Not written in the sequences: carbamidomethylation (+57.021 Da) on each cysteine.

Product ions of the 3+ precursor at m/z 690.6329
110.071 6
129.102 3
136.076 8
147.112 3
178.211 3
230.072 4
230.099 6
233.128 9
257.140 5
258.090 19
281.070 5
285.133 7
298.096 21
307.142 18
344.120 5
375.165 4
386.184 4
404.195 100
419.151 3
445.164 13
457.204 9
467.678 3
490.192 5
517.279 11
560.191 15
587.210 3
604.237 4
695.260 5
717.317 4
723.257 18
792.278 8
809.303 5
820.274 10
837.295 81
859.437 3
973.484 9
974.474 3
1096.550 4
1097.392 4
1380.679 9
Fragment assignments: 147.112: y1 +K | 307.142: y2 +C | 404.195: y3 +P | 517.279: y4 +I | 859.437: y7 +DNL | 973.484: y8 +N | 298.096: b2 +CH | 445.164: b3 +F | 560.191: b4 +D | 723.257: b5 +Y | 837.295: b6 +N | 419.151: b6²⁺ | 467.678: b7²⁺ +P | 129.102: y1-H2O | 386.184: y3-H2O | 820.274: b6-NH3 | 695.260: a5 | 809.303: a6 | 257.140: int HF-CO | 258.090: int PC | 285.133: int HF | 344.120: int NDN | 375.165: int YNP | 457.204: int NDNL | 490.192: int DYNP | 604.237: int PYNDN | 717.317: int PYNDNL | 110.071: immonium H | 136.076: immonium Y
Suggested sequence: CHFDYNPYNDNLIPCK
Reliability: 99%
Mods: only the fixed ones
Molecular formula: C91H128N24O28S2
Calculated monoisotopic mass: 2068.8771 Da
Error: -0.1 ppm
Cleavages seen: 12 of 15
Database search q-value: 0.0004
Order not fixed by the main ion series: C1-H2, D10-L12

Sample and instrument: Proteolysis was carried out with trypsin. Analysis was carried out on Orbitrap Fusion Lumos.